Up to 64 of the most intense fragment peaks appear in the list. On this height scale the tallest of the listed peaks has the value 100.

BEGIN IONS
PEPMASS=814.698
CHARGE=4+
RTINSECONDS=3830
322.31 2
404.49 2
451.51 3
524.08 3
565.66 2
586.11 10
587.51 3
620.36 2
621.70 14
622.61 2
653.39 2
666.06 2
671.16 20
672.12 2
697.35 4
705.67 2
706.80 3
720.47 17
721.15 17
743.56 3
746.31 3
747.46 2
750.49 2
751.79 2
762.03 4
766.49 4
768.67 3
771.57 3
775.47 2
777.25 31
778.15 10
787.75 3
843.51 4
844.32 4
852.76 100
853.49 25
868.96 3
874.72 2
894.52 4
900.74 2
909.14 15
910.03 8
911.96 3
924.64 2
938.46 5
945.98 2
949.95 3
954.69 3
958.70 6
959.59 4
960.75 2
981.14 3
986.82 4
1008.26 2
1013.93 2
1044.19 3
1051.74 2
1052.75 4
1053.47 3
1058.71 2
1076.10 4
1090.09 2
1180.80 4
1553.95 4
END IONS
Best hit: (itraq8)-VAQTPGQLAAVVLPPVPANSFQLESDFR
Match confidence: probable
Modifications: an iTRAQ 8-plex tag on the N-terminus | Explained intensity: 53% | Precursor neutral mass: 3254.763 Da
Matched peaks: [(322.31, "y2"), (404.49, "b1"), (586.11, "b9^2"), (621.70, "b10^2 or y10^2"), (653.39, "y5"), (671.16, "b11^2"), (720.47, "b12^2"), (766.49, "y6"), (777.25, "b13^2"), (852.76, "y15^2"), (894.52, "y7"), (909.14, "y16^2"), (986.82, "b7")]

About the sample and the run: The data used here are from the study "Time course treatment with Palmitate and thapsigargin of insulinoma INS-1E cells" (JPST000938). Sampled organism(s): Rattus rattus. Enzyme used for proteolysis: trypsin. Mass spectrometer LTQ Orbitrap Velos, fragmentation CID. Fragment masses are of low resolution, good to about 0.5 m/z.